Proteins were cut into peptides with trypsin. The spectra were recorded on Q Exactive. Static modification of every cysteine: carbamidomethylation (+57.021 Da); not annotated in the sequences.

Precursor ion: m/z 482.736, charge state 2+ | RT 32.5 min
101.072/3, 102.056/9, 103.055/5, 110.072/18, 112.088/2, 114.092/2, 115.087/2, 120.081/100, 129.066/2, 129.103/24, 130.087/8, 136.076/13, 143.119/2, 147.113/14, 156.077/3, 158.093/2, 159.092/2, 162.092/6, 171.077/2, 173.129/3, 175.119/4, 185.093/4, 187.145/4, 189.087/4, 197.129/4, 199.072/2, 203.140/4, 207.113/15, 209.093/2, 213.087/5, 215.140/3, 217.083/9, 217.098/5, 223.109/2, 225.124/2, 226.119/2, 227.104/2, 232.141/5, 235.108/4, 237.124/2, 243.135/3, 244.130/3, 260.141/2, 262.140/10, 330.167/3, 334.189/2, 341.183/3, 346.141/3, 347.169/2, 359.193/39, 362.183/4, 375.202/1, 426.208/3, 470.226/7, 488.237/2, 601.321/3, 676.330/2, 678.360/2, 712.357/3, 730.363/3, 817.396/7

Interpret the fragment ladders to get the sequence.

The 2+ precursor at m/z 482.736 corresponds to a neutral mass of 963.457 Da.

Take water plus a proton (19.018) as the start and read the y series from the C-terminus:
y1 147.113: +128.095 = K
y2 262.140: +115.027 = D
y3 359.193: +97.053 = P
y4 488.237: +129.044 = E
y5 601.321: +113.084 = L/I
y6 730.363: +129.042 = E
y7 817.396: +87.033 = S
Mass difference, last y ion to MH+: 147.07 = F

The peptide FSELEPDK is the match, with a theoretical mass of 963.455 Da. The steps do not tell L from I, so the letters chosen there are not shown by the ladders.

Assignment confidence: 0.99
Ion assignments: 147.113 y1; 262.140 y2; 359.193 y3; 488.237 y4; 601.321 y5; 730.363 y6; 817.396 y7; 235.108 b2; 129.103 y1-H2O; 130.087 y1-NH3; 244.130 y2-H2O; 341.183 y3-H2O; 470.226 y4-H2O; 712.357 y6-H2O; 217.098 b2-H2O; 346.141 b3-H2O; 207.113 a2; 185.093 internal PD-CO; 189.087 internal SE-CO; 199.072 internal SE-H2O; 209.093 internal EP-H2O; 213.087 internal PD; 215.140 internal EL-CO; 217.083 internal SE; 225.124 internal EL-H2O; 227.104 internal EP; 243.135 internal EL; 330.167 internal SEL; 102.056 imm(E); 120.081 imm(F)